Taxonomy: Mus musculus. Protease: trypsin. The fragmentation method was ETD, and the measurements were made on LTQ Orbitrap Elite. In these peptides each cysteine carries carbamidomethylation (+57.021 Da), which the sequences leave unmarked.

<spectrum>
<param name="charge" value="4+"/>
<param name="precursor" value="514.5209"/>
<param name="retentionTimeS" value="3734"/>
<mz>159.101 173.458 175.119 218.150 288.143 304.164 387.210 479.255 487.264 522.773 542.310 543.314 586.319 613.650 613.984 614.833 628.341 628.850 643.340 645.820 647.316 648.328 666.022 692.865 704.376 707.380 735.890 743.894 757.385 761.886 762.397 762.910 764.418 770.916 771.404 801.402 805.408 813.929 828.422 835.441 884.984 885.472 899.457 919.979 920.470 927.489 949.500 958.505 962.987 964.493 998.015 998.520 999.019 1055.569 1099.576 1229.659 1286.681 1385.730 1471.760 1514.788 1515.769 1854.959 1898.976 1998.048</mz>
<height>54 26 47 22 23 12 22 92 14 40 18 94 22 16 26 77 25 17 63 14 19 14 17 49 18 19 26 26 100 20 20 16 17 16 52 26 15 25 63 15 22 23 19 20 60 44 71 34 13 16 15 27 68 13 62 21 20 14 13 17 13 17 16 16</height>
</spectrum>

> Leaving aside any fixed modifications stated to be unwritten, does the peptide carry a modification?
No, nothing to report.

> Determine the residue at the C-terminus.
Arginine, symbol R.

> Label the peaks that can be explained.
ion	m/z
y1	175.119
y2	304.164
y17	1854.959
z1	159.101
z2	288.143
z3	387.210
z4	543.314
z6	801.402
z7²⁺	479.255
z8²⁺	522.773
z10²⁺	614.833
z12²⁺	707.380
z13²⁺	735.890
z15²⁺	813.929
z17²⁺	919.979
z17³⁺	613.650
c2	218.150
c6	586.319
c7	643.340
c8	771.404
c9	828.422
c10	899.457
c12	1099.576
c13²⁺	628.341
c14²⁺	692.865
c15²⁺	757.385
c16²⁺	835.441
c17²⁺	884.984
c18²⁺	949.500
z7+H	958.505
z10+H	1229.659
z11+H	1286.681
z13+H	1471.760
z17³⁺+i	613.984

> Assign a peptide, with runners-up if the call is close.
LSDPGVGQGALSREERVER 99%

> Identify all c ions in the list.
c2, c6, c7, c8, c9, c10, c12, c13, c14, c15, c16, c17 and c18.

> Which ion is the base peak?
Identity of m/z 757.385: c15²⁺ - the first 15 residues (LSDPGVGQGALSREE), charge 2+.

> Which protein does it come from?
Non-receptor tyrosine-protein kinase TYK2 (Tyk2, Q9R117), residues 754 to 772.